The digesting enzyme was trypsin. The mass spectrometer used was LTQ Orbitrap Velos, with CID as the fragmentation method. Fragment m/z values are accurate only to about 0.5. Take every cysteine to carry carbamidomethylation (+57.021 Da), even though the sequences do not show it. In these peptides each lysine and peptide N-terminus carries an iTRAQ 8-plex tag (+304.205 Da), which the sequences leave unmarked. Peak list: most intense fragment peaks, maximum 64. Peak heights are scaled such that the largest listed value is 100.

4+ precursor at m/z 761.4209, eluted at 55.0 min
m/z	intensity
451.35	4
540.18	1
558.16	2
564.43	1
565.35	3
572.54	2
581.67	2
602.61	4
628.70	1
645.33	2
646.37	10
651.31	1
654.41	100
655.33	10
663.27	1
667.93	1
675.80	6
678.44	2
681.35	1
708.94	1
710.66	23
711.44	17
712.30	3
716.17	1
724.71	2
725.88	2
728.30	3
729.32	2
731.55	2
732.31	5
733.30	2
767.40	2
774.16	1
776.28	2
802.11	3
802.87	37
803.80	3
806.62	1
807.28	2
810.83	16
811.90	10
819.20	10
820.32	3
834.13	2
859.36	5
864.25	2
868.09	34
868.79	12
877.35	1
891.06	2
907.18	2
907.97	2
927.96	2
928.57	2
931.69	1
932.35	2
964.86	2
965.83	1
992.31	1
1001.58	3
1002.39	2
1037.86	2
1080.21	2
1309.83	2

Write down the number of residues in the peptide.
21 residues in total.

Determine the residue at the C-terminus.
Lysine, K.

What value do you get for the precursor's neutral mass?
With 1.00728 as the proton mass, (m/z − 1.00728) × 4 = 3041.654 Da.

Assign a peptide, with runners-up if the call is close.
TEQLTDSTEISLLPPDIDRYK, 0.90

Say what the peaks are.
mz,ion
451.35,y1
654.41,y8++
710.66,y9++
810.83,y11++
1309.83,b9
868.79,b13++
802.11,y11-H2O++
645.33,b3-H2O
646.37,b3-NH3
802.87,b12-H2O++

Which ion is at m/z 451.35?
m/z 451.35 represents y1, namely the last residue (K), charge 1+.

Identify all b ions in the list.
b9 and b13.

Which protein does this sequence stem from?
Glycerol-3-phosphate dehydrogenase, mitochondrial (Gpd2, P35571, Rattus norvegicus), residues 609 to 629.

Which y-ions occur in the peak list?
y1, y8, y9 and y11.